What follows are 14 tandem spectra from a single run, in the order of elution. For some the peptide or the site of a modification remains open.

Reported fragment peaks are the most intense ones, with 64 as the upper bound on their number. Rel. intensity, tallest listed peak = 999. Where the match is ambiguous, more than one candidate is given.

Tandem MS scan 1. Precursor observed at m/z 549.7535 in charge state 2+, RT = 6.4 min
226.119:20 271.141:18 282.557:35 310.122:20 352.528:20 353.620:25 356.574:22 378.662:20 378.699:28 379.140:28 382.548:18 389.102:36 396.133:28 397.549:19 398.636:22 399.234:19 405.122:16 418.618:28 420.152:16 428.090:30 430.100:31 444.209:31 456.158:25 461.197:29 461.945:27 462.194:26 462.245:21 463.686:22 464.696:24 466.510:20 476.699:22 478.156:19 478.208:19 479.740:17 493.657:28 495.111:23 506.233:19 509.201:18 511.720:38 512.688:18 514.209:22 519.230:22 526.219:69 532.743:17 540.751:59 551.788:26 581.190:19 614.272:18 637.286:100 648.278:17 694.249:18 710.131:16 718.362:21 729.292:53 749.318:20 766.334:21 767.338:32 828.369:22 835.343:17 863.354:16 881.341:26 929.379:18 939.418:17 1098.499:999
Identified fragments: 271.141 is b3, 444.209 is y4-18, 476.699 is b9^2+, 509.201 is b5, 540.751 is precursor-18^2+, 637.286 is b6, 729.292 is y6, 749.318 is b7-17, 766.334 is b7, 828.369 is y7, 863.354 is b8-18, 881.341 is b8, 939.418 is y8-17, 1098.499 is precursor
Matches:
1. AAQVDKEDAK, carrying an aluminium ion in place of three protons (+23.958 Da) at an undetermined site | fairly confident

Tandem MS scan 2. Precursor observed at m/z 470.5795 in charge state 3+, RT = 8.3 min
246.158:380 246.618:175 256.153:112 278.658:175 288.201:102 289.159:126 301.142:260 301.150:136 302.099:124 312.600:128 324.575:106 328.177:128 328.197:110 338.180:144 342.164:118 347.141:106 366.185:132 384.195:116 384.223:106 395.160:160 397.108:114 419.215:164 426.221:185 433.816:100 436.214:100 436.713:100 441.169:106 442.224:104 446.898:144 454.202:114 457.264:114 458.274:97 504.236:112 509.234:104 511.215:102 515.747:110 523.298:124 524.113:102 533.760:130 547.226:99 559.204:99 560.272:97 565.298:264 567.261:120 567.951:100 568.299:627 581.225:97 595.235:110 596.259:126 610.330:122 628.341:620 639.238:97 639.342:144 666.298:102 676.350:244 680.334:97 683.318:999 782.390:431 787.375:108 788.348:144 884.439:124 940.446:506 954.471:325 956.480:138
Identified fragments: 246.158 is y2, 301.150 is internal QAT, 328.197 is b3, 342.164 is y6^2+, 366.185 is y3-17, 442.224 is y8^2+, 446.898 is y12^3+, 568.299 is y5, 610.330 is b6-18, 628.341 is b6, 666.298 is y6-17, 683.318 is y6, 782.390 is y7, 954.471 is y9, 956.480 is b9
Matches:
1. AK(+57.02)AQATVDNAHAR | tentative
2. (+57.02)-AKAQATVDNAHAR | doubtful

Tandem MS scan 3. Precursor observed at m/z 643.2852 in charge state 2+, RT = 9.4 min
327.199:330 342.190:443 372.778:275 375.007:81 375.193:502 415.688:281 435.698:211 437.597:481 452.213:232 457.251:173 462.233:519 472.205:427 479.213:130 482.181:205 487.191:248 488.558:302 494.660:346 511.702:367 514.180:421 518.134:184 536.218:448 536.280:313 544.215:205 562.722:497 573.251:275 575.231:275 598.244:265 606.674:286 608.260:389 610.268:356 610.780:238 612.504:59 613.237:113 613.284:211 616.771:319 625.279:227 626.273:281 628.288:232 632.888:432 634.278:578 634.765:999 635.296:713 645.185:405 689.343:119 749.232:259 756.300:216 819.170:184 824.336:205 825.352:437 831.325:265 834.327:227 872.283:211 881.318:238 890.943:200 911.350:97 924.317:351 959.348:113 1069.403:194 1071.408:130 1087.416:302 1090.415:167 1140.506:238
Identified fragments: 327.199 is b3, 375.193 is y3, 462.233 is y4, 544.215 is y9^2+, 608.260 is b5, 634.278 is precursor-18^2+, 634.765 is precursor-17^2+, 824.336 is b7, 959.348 is y8, 1069.403 is y9-18, 1087.416 is y9
Matches:
1. VVQEQSESEAR, carrying an aluminium ion in place of three protons (+23.958 Da) at an undetermined site | fairly confident

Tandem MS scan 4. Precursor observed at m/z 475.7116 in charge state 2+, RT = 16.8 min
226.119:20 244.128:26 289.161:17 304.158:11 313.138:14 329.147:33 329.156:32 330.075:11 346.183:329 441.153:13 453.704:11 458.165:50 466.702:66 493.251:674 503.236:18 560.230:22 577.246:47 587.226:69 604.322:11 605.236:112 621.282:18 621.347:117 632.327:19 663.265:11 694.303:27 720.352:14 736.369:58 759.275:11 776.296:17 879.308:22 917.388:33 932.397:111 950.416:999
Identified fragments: 244.128 is internal DK, 289.161 is y2, 329.156 is y3-17, 330.075 is b3, 346.183 is y3, 458.165 is b4, 466.702 is precursor-18^2+, 493.251 is y4, 577.246 is a5, 587.226 is b5-18, 604.322 is y5-17, 605.236 is b5, 621.347 is y5, 736.369 is y6, 759.275 is b7-17, 776.296 is b7, 950.416 is precursor
Matches:
1. C(+39.99)ADKFGNR | leaning

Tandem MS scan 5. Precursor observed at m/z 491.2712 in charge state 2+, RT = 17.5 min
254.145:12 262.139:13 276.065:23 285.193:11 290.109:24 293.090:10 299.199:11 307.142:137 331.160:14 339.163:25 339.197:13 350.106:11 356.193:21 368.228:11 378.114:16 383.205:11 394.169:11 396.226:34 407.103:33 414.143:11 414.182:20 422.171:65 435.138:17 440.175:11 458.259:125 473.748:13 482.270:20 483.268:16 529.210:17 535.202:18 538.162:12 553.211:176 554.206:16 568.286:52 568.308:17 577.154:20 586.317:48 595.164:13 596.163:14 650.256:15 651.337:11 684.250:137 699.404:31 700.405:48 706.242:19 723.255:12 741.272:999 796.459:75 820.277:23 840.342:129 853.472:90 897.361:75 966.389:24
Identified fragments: 262.139 is y2, 368.228 is a5, 396.226 is b5, 458.259 is y4, 482.270 is precursor-18^2+, 568.308 is y5-18, 586.317 is y5, 699.404 is y6, 796.459 is y7, 853.472 is y8
Matches:
1. GAGPIQPVDK | confident
Molecular formula: C43H72N12O14
Error: -1.3 ppm

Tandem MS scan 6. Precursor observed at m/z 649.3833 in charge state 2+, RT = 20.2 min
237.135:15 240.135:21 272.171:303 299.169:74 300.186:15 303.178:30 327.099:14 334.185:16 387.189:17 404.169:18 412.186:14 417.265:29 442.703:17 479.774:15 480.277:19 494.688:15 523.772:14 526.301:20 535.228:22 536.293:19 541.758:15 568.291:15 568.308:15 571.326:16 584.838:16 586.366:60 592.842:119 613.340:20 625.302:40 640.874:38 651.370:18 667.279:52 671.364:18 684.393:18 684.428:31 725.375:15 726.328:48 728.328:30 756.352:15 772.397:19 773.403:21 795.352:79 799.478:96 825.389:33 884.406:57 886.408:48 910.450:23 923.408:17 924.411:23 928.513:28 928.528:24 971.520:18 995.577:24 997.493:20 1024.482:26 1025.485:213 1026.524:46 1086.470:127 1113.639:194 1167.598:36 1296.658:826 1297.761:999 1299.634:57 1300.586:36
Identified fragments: none
Matches: unassigned

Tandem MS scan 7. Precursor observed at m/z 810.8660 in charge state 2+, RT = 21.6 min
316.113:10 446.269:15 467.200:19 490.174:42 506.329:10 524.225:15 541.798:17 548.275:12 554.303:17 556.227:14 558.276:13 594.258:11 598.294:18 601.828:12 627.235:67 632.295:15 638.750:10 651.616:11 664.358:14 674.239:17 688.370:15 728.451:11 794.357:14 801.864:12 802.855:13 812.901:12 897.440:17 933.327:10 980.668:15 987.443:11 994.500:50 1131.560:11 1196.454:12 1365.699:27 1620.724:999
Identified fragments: 490.174 is b5, 554.303 is y4, 627.235 is b6, 801.864 is precursor-18^2+, 897.440 is y7, 994.500 is y8, 1131.560 is y9, 1196.454 is b11, 1620.724 is precursor
Matches:
1. SSAEDHPDVEELHR | fairly confident
Molecular formula: C66H101N21O27
Error: -0.1 ppm

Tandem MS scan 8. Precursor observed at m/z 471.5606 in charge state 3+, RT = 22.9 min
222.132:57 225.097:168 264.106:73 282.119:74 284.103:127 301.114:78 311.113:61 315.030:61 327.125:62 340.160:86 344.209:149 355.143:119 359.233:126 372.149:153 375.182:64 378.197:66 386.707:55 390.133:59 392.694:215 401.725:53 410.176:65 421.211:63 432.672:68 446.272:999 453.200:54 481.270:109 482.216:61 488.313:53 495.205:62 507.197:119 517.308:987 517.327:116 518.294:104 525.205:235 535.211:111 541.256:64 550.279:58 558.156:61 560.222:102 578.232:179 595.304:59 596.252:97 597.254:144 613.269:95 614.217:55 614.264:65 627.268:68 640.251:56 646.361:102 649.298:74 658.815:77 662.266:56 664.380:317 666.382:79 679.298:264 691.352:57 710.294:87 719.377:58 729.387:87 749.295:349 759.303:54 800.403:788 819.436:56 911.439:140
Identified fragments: none
Matches: unidentified

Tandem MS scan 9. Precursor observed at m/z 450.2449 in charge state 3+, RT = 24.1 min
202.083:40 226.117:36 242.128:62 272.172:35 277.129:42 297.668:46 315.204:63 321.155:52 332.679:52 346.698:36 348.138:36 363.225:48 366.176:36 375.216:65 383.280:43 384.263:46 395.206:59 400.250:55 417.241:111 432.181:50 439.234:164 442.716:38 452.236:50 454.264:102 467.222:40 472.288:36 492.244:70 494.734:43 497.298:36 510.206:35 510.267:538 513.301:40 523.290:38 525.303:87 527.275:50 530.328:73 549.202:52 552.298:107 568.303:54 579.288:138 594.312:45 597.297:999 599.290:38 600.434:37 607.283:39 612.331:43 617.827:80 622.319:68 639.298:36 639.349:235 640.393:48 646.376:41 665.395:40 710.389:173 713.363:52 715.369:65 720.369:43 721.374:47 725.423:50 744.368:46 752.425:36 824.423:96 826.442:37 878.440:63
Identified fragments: 321.155 is y2-17, 439.234 is y3, 454.264 is b4, 510.267 is y4, 525.303 is b5, 579.288 is y5-18, 597.297 is y5, 617.827 is y11-17^2+, 622.319 is b6-17, 639.349 is b6, 710.389 is y6, 752.425 is b7, 824.423 is y7, 878.440 is y8-17
Matches:
1. PKDLANLSATYR | confident
Molecular formula: C59H97N17O19
Error: -1.3 ppm

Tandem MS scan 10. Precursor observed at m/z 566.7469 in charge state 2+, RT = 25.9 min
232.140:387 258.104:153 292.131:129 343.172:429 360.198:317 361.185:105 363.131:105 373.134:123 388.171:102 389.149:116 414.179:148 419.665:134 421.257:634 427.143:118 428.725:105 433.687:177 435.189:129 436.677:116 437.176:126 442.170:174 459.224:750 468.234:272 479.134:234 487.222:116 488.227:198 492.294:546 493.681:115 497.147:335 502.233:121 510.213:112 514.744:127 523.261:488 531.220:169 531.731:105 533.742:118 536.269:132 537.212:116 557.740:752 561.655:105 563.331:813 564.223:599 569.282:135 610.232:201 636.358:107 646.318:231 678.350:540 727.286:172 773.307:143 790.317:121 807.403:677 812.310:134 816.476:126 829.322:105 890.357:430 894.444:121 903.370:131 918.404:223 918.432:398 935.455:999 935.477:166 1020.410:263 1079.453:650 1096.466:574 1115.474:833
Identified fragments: 232.140 is y2, 343.172 is y3-17, 360.198 is y3, 436.677 is y7-18^2+, 437.176 is y7-17^2+, 479.134 is b4-18, 497.147 is b4, 502.233 is y8^2+, 523.261 is y4, 557.740 is precursor-18^2+, 610.232 is b5, 636.358 is y5, 773.307 is b6, 890.357 is y7
Matches:
1. ELDDLYQGR, carrying an aluminium ion in place of three protons (+23.958 Da) at an undetermined site | fairly confident

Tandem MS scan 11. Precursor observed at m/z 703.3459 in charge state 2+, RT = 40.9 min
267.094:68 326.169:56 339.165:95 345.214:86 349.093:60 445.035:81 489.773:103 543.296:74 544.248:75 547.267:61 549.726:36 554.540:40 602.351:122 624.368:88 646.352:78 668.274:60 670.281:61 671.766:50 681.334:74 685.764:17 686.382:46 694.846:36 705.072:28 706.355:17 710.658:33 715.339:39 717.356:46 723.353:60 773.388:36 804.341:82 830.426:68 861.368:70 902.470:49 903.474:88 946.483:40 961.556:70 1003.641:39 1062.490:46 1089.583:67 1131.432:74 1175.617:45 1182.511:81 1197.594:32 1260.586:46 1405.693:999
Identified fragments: 345.214 is y3, 602.351 is y6, 804.341 is b6, 861.368 is b7, 1197.594 is y10, 1405.693 is precursor
Matches:
1. HAFFWDGLSPTK | leaning

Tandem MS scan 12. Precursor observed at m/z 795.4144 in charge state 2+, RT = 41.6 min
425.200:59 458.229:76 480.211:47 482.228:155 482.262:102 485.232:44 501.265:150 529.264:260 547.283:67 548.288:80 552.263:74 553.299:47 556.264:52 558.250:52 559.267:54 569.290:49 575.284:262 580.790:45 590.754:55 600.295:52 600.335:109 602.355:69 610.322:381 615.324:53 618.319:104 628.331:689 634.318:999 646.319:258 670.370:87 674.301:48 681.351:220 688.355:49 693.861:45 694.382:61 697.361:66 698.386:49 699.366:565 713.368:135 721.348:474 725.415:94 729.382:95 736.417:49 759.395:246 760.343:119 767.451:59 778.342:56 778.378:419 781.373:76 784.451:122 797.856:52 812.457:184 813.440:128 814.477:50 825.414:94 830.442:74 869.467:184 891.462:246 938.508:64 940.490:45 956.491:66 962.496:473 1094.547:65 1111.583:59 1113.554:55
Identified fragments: 458.229 is b4, 501.265 is a5, 529.264 is b5, 600.335 is a6, 610.322 is b6-18, 628.331 is b6, 634.318 is y6, 681.351 is b7-18, 699.366 is b7, 721.348 is y7, 778.378 is y8, 812.457 is b8, 869.467 is b9, 891.462 is y9, 938.508 is b10-18, 956.491 is b10, 962.496 is y10
Matches:
1. SIQEAVALGSPGYIAN | fairly confident
Molecular formula: C70H112N18O24
Error: +2.9 ppm

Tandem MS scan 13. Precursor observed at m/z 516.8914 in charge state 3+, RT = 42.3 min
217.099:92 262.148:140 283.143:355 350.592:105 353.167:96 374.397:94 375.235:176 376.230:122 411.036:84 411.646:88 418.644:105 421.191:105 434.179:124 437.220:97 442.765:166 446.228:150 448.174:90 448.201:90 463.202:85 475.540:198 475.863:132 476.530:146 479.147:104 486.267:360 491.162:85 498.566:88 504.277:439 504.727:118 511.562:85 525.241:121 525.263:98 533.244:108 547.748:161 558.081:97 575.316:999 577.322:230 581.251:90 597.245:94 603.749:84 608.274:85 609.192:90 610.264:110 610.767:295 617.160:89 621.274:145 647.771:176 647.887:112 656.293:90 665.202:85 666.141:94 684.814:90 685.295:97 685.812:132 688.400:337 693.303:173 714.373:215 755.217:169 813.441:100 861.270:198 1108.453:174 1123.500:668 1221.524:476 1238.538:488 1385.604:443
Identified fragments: 262.148 is y2, 283.143 is a2, 375.235 is y3, 442.765 is y8^2+, 486.267 is y4-18, 504.277 is y4, 575.316 is y5, 610.767 is y11-18^2+, 688.400 is y6, 693.303 is y12^2+, 861.270 is b7, 1123.500 is y10, 1238.538 is y11, 1385.604 is y12
Matches:
1. YFDGEPVIAEISR with an iron(III) ion in place of three protons (+52.911 Da); the site is not settled | fairly confident

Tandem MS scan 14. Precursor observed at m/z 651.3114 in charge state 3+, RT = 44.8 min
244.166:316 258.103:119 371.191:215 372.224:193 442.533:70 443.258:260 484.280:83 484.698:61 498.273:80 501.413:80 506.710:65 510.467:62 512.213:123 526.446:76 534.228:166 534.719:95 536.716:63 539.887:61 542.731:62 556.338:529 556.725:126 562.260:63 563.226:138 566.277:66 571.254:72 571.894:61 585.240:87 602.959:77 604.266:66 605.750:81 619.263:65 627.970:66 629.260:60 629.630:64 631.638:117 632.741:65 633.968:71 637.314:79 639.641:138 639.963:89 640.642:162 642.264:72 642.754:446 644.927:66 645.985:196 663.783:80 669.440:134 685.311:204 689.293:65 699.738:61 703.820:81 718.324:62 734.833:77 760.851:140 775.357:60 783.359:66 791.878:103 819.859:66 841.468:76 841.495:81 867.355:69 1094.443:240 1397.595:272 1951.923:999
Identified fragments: 244.166 is y2, 371.191 is b4, 372.224 is y4, 443.258 is y5, 484.280 is b5, 556.338 is y6, 669.440 is y7, 734.833 is y15^2+, 841.468 is y9, 1951.923 is precursor
Matches:
1. AGEIITIDGSTGDILAGAPK + an iron(III) ion in place of three protons (+52.911 Da) (site open) | tentative

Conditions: The material is from Caulobacter vibrioides NA1000. Sample conditions: strain: NA1000; medium: PYE. The protease used was trypsin. For these measurements the instrument was timsTOF Pro.